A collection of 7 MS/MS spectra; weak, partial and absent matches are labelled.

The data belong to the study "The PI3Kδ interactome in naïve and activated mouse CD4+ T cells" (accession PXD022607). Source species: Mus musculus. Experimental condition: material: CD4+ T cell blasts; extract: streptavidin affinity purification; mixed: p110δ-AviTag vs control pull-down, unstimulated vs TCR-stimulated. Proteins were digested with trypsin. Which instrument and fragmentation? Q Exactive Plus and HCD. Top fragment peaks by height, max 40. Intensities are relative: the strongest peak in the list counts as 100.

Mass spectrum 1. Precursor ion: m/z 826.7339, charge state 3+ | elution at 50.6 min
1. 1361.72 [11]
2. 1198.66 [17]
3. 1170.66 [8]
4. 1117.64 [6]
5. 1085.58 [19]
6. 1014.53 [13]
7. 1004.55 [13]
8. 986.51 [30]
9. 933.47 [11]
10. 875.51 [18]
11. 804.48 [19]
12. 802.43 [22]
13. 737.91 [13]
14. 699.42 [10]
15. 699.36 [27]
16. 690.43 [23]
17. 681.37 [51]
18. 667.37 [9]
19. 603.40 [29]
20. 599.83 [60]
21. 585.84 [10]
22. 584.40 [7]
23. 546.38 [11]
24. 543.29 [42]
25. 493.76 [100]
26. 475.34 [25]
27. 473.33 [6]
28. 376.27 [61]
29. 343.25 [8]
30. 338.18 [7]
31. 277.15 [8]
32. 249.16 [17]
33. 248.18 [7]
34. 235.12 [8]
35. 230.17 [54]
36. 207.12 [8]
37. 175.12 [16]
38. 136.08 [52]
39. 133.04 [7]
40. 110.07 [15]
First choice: (+229.16)-LLQDEEGPLC(+57.02)C(+57.02)PHPGC(+57.02)PLR via the M+1 peak (very likely)
Calculated monoisotopic mass: 2476.1864 Da
Intensity explained: 19%
Species: Mus musculus
Labelled peaks:
1. 1361.72 [11] [n/a]
2. 1198.66 [17] [n/a]
3. 1170.66 [8] [n/a]
4. 1117.64 [6] [n/a]
5. 1085.58 [19] [n/a]
6. 1014.53 [13] [b7+]
7. 1004.55 [13] [n/a]
8. 986.51 [30] [n/a]
9. 933.47 [11] [y8+]
10. 875.51 [18] [n/a]
11. 804.48 [19] [n/a]
12. 802.43 [22] [n/a]
13. 737.91 [13] [n/a]
14. 699.42 [10] [b4+]
15. 699.36 [27] [y6+]
16. 690.43 [23] [n/a]
17. 681.37 [51] [n/a]
18. 667.37 [9] [n/a]
19. 603.40 [29] [n/a]
20. 599.83 [60] [n/a]
21. 585.84 [10] [n/a]
22. 584.40 [7] [b3+]
23. 546.38 [11] [n/a]
24. 543.29 [42] [n/a]
25. 493.76 [100] [n/a]
26. 475.34 [25] [n/a]
27. 473.33 [6] [n/a]
28. 376.27 [61] [n/a]
29. 343.25 [8] [b1+]
30. 338.18 [7] [n/a]
31. 277.15 [8] [n/a]
32. 249.16 [17] [n/a]
33. 248.18 [7] [n/a]
34. 235.12 [8] [n/a]
35. 230.17 [54] [cleaved tag]
36. 207.12 [8] [n/a]
37. 175.12 [16] [y1+]
38. 136.08 [52] [n/a]
39. 133.04 [7] [imm. C(cam)]
40. 110.07 [15] [imm. H]

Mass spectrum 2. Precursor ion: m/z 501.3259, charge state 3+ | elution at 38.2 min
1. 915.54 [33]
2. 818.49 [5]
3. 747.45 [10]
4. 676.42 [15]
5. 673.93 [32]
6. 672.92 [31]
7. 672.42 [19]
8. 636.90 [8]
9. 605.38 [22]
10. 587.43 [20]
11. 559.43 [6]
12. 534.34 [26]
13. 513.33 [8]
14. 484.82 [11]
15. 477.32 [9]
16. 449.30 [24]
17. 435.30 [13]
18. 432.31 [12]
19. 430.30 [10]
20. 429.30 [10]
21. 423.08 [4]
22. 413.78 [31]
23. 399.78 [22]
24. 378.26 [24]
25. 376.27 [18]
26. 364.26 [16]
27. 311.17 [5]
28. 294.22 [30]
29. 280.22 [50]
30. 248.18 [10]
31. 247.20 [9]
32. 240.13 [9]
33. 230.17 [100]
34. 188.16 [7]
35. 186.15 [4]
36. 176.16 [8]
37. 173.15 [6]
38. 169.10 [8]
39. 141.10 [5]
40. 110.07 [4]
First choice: (+229.16)-K(+229.16)PAAAAGTK(+229.16) (likely)
Labelled peaks:
1. 915.54 [33] [y8+]
2. 818.49 [5] [y7+]
3. 747.45 [10] [y6+]
4. 676.42 [15] [y5+]
5. 673.93 [32] [n/a]
6. 672.92 [31] [n/a]
7. 672.42 [19] [n/a]
8. 636.90 [8] [n/a]
9. 605.38 [22] [y4+]
10. 587.43 [20] [b1+]
11. 559.43 [6] [a1+]
12. 534.34 [26] [y3+]
13. 513.33 [8] [b7++]
14. 484.82 [11] [b6++]
15. 477.32 [9] [y2+]
16. 449.30 [24] [b5++]
17. 435.30 [13] [n/a]
18. 432.31 [12] [n/a]
19. 430.30 [10] [n/a]
20. 429.30 [10] [n/a]
21. 423.08 [4] [n/a]
22. 413.78 [31] [b4++]
23. 399.78 [22] [n/a]
24. 378.26 [24] [b3++]
25. 376.27 [18] [y1+]
26. 364.26 [16] [n/a]
27. 311.17 [5] [int PAAA]
28. 294.22 [30] [b1++]
29. 280.22 [50] [n/a]
30. 248.18 [10] [n/a]
31. 247.20 [9] [n/a]
32. 240.13 [9] [int PAA]
33. 230.17 [100] [cleaved tag]
34. 188.16 [7] [n/a]
35. 186.15 [4] [n/a]
36. 176.16 [8] [n/a]
37. 173.15 [6] [n/a]
38. 169.10 [8] [int PA]
39. 141.10 [5] [int PA-CO]
40. 110.07 [4] [n/a]

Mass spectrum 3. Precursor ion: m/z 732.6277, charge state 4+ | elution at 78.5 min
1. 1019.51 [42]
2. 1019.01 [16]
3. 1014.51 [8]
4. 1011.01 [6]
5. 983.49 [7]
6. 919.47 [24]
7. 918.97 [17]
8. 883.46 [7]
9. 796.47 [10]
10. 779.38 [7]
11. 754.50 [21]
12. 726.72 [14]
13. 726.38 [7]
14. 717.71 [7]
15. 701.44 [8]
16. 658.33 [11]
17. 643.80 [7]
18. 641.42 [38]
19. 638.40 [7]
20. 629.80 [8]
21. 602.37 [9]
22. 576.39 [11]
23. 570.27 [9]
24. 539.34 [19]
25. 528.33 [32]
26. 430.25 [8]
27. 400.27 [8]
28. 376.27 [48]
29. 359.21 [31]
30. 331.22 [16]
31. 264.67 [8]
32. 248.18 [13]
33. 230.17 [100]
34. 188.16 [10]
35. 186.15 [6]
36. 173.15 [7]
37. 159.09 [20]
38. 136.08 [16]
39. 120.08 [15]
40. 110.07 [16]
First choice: (+229.16)-AVQLLLETSADNQHYYC(+57.02)DSLK(+229.16) via the M+1 peak (likely); alternatively (+229.16)-AVQLLLETSADN(+0.98)QHYYC(+57.02)DSLK(+229.16) (long shot)
The 1 Da shift has two readings: isotope or deamidation.
Species: Mus musculus
Labelled peaks (first sequence):
1. 1019.51 [42] [n/a]
2. 1019.01 [16] [n/a]
3. 1014.51 [8] [y6+]
4. 1011.01 [6] [n/a]
5. 983.49 [7] [n/a]
6. 919.47 [24] [n/a]
7. 918.97 [17] [n/a]
8. 883.46 [7] [n/a]
9. 796.47 [10] [n/a]
10. 779.38 [7] [n/a]
11. 754.50 [21] [b5+]
12. 726.72 [14] [n/a]
13. 726.38 [7] [n/a]
14. 717.71 [7] [n/a]
15. 701.44 [8] [n/a]
16. 658.33 [11] [n/a]
17. 643.80 [7] [n/a]
18. 641.42 [38] [b4+]
19. 638.40 [7] [n/a]
20. 629.80 [8] [n/a]
21. 602.37 [9] [n/a]
22. 576.39 [11] [y3+]
23. 570.27 [9] [n/a]
24. 539.34 [19] [n/a]
25. 528.33 [32] [b3+]
26. 430.25 [8] [n/a]
27. 400.27 [8] [b2+]
28. 376.27 [48] [y1+]
29. 359.21 [31] [n/a]
30. 331.22 [16] [n/a]
31. 264.67 [8] [n/a]
32. 248.18 [13] [n/a]
33. 230.17 [100] [cleaved tag]
34. 188.16 [10] [n/a]
35. 186.15 [6] [n/a]
36. 173.15 [7] [n/a]
37. 159.09 [20] [n/a]
38. 136.08 [16] [imm. Y]
39. 120.08 [15] [n/a]
40. 110.07 [16] [imm. H]

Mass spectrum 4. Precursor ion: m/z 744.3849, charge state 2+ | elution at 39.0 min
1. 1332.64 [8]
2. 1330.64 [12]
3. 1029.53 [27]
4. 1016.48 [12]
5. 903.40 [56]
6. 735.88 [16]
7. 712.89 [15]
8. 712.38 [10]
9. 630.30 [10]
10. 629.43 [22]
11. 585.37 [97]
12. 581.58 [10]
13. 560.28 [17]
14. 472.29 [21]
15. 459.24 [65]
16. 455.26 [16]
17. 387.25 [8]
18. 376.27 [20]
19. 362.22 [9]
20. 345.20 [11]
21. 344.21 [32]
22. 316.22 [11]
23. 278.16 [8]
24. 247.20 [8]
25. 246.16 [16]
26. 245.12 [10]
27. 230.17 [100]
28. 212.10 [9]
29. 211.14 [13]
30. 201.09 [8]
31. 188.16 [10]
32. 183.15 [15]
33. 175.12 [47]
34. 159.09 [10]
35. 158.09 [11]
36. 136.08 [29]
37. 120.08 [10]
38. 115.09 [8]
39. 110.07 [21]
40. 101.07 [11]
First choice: (+229.16)-NN(+0.98)GNSADLPLSR (near certain)
Calculated monoisotopic mass: 1486.7579 Da
Intensity explained: 66%
Species: Mus musculus
Labelled peaks:
1. 1332.64 [8] [n/a]
2. 1330.64 [12] [n/a]
3. 1029.53 [27] [y10+]
4. 1016.48 [12] [b8+]
5. 903.40 [56] [b7+]
6. 735.88 [16] [p-NH3++]
7. 712.89 [15] [n/a]
8. 712.38 [10] [n/a]
9. 630.30 [10] [b4+]
10. 629.43 [22] [n/a]
11. 585.37 [97] [y5+]
12. 581.58 [10] [n/a]
13. 560.28 [17] [n/a]
14. 472.29 [21] [y4+]
15. 459.24 [65] [b2+]
16. 455.26 [16] [y4-NH3+]
17. 387.25 [8] [n/a]
18. 376.27 [20] [n/a]
19. 362.22 [9] [n/a]
20. 345.20 [11] [n/a]
21. 344.21 [32] [b1+]
22. 316.22 [11] [a1+]
23. 278.16 [8] [n/a]
24. 247.20 [8] [n/a]
25. 246.16 [16] [n/a]
26. 245.12 [10] [y2-NH3+]
27. 230.17 [100] [cleaved tag]
28. 212.10 [9] [n/a]
29. 211.14 [13] [int LP]
30. 201.09 [8] [n/a]
31. 188.16 [10] [n/a]
32. 183.15 [15] [int LP-CO]
33. 175.12 [47] [y1+]
34. 159.09 [10] [n/a]
35. 158.09 [11] [y1-NH3+]
36. 136.08 [29] [n/a]
37. 120.08 [10] [n/a]
38. 115.09 [8] [n/a]
39. 110.07 [21] [n/a]
40. 101.07 [11] [n/a]

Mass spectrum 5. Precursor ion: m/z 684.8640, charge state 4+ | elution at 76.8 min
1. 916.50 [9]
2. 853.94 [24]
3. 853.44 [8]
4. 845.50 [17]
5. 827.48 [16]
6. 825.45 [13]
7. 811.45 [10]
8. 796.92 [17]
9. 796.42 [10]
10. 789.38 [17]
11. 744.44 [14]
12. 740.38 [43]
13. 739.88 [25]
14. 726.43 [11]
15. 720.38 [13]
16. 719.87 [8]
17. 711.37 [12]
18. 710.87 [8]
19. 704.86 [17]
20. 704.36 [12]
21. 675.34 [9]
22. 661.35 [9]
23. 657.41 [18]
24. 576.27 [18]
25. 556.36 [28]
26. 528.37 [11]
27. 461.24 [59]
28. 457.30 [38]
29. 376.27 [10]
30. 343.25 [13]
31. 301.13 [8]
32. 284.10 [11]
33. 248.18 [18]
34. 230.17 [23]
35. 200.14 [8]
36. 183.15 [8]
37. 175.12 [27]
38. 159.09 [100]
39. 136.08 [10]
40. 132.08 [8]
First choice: not identified

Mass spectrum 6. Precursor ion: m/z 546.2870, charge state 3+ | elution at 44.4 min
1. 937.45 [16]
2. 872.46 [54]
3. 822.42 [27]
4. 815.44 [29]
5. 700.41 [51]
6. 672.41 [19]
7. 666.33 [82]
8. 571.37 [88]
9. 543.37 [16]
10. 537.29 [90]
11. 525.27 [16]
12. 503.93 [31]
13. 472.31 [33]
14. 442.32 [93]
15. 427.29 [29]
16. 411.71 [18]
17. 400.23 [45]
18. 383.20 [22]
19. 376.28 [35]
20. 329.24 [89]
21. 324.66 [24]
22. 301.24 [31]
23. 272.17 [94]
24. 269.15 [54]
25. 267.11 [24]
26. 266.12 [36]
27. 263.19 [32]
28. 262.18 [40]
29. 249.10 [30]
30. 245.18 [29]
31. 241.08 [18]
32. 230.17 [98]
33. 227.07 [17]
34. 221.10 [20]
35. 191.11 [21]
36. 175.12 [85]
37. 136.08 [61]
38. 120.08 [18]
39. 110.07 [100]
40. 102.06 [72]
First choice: (+229.16)-VLEEN(+0.98)GVEHQPR (near certain)
Calculated monoisotopic mass: 1635.8419 Da
Intensity explained: 78%
Species: Mus musculus
Labelled peaks:
1. 937.45 [16] [y8+]
2. 872.46 [54] [b6+]
3. 822.42 [27] [y7+]
4. 815.44 [29] [b5+]
5. 700.41 [51] [b4+]
6. 672.41 [19] [a4+]
7. 666.33 [82] [y5+]
8. 571.37 [88] [b3+]
9. 543.37 [16] [a3+]
10. 537.29 [90] [y4+]
11. 525.27 [16] [n/a]
12. 503.93 [31] [n/a]
13. 472.31 [33] [n/a]
14. 442.32 [93] [b2+]
15. 427.29 [29] [n/a]
16. 411.71 [18] [y7++]
17. 400.23 [45] [y3+]
18. 383.20 [22] [y6++]
19. 376.28 [35] [n/a]
20. 329.24 [89] [b1+]
21. 324.66 [24] [y5-H2O++]
22. 301.24 [31] [a1+]
23. 272.17 [94] [y2+]
24. 269.15 [54] [y4++]
25. 267.11 [24] [int EH]
26. 266.12 [36] [int HQ]
27. 263.19 [32] [n/a]
28. 262.18 [40] [n/a]
29. 249.10 [30] [int EH-H2O]
30. 245.18 [29] [n/a]
31. 241.08 [18] [n/a]
32. 230.17 [98] [cleaved tag]
33. 227.07 [17] [n/a]
34. 221.10 [20] [n/a]
35. 191.11 [21] [n/a]
36. 175.12 [85] [y1+]
37. 136.08 [61] [n/a]
38. 120.08 [18] [n/a]
39. 110.07 [100] [imm. H]
40. 102.06 [72] [imm. E]

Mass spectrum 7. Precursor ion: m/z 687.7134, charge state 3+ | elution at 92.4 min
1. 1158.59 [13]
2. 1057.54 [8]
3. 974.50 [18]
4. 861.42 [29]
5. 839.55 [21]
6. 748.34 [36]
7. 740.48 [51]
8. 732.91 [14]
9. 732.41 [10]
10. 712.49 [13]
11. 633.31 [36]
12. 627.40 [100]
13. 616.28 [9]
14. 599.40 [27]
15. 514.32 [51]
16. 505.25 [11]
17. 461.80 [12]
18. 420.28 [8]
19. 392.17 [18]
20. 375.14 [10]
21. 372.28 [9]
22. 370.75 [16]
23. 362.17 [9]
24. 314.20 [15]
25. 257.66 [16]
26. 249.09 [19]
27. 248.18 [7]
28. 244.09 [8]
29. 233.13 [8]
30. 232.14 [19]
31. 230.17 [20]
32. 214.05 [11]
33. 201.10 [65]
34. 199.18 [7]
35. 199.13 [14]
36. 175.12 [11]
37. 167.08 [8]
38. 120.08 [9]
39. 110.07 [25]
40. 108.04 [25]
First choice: (+229.16)-K(+42.01)NLLVTM(+15.99)LIDQLC(+57.02)GR (very likely)
Calculated monoisotopic mass: 2060.1325 Da
Intensity explained: 75%
Species: Mus musculus
Labelled peaks:
1. 1158.59 [13] [y10-CH4SO+]
2. 1057.54 [8] [y9-CH4SO+]
3. 974.50 [18] [y8+]
4. 861.42 [29] [y7+]
5. 839.55 [21] [b5+]
6. 748.34 [36] [y6+]
7. 740.48 [51] [b4+]
8. 732.91 [14] [n/a]
9. 732.41 [10] [n/a]
10. 712.49 [13] [a4+]
11. 633.31 [36] [y5+]
12. 627.40 [100] [b3+]
13. 616.28 [9] [y5-NH3+]
14. 599.40 [27] [a3+]
15. 514.32 [51] [b2+]
16. 505.25 [11] [y4+]
17. 461.80 [12] [b6-H2O++]
18. 420.28 [8] [b5++]
19. 392.17 [18] [y3+]
20. 375.14 [10] [y3-NH3+]
21. 372.28 [9] [a1+]
22. 370.75 [16] [b4++]
23. 362.17 [9] [int TM(+15.99)L]
24. 314.20 [15] [b3++]
25. 257.66 [16] [b2++]
26. 249.09 [19] [int TM(+15.99)]
27. 248.18 [7] [n/a]
28. 244.09 [8] [int DQ]
29. 233.13 [8] [n/a]
30. 232.14 [19] [y2+]
31. 230.17 [20] [cleaved tag]
32. 214.05 [11] [n/a]
33. 201.10 [65] [n/a]
34. 199.18 [7] [n/a]
35. 199.13 [14] [n/a]
36. 175.12 [11] [y1+]
37. 167.08 [8] [n/a]
38. 120.08 [9] [n/a]
39. 110.07 [25] [n/a]
40. 108.04 [25] [n/a]